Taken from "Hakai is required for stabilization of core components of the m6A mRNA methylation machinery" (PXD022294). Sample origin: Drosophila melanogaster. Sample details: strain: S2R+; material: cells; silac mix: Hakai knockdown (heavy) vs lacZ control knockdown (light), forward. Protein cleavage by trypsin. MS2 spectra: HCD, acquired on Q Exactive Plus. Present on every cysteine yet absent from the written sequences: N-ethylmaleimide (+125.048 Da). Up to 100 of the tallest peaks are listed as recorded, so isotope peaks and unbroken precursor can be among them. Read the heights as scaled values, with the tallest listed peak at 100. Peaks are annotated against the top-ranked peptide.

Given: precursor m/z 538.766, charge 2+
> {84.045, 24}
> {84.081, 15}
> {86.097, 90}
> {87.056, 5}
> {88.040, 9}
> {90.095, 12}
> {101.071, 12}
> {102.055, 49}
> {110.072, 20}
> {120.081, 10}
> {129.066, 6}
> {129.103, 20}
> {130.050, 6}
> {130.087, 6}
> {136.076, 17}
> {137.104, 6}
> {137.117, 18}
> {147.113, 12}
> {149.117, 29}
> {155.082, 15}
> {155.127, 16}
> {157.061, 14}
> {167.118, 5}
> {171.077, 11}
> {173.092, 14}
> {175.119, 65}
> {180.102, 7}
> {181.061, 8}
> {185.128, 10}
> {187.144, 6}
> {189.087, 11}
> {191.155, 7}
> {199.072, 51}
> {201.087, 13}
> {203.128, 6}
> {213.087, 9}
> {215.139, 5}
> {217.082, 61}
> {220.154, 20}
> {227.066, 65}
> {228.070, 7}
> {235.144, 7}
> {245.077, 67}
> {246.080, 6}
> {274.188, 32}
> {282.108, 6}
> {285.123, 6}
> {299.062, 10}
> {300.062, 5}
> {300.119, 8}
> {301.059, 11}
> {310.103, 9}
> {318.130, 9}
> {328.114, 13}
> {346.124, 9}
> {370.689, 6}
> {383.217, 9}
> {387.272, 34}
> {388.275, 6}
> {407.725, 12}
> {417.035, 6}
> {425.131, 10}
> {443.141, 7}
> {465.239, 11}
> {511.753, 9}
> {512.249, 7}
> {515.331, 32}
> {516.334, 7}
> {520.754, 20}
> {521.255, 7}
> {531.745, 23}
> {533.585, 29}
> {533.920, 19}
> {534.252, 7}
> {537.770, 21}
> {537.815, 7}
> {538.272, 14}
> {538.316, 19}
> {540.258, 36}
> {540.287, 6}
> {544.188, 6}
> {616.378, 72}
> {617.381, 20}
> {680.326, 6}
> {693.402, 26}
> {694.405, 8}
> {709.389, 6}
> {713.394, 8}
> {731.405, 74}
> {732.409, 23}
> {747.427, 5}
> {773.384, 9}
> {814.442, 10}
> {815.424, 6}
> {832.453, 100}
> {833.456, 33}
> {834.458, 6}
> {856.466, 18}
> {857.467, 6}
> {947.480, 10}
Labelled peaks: y7 (832.453) | immonium L/I (86.097) | y6 (731.405) | y5 (616.378) | b2 (245.077) | b2-H2O (227.066) | y1 (175.119) | a2 (217.082) | a1 (102.055) | y3 (387.272) | y7 isotope (833.456) | y2 (274.188) | y4 (515.331) | immonium Q-NH3 (84.045) | y6 isotope (732.409) | y5 isotope (617.381) | b3-H2O (328.114) | y7-H2O^2 (407.725) | immonium Q (101.071) | y8-H2O^2 (465.239) | y8 (947.480) | y7-H2O (814.442) | b3 (346.124) | immonium D (88.040) | a3 (318.130) | y6-H2O (713.394) | b4-H2O (443.141) | y4 isotope (516.334) | b2-H2O isotope (228.070) | y7-NH3 (815.424) | b5-H2O (544.188) | y7 2nd isotope (834.458) | b2 isotope (246.080) | y3 isotope (388.275) | b1 (130.050)
Possible sequences:
1. (ac)-SDTDTQLVR (confidence 0.90)
Modified residues: acetylation on the N-terminus; Molecular formula: C43H73N13O19; Monoisotopic mass: 1075.5146 Da; Explained intensity: 55%; Bonds covered: 8 of 8; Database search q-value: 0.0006; Source protein: Chaperonin containing TCP1 subunit 6 (CCT6, Q9VXQ5); Position in protein: 202-210; Measured neutral mass: 1075.517 Da; Order not shown by the fragments: none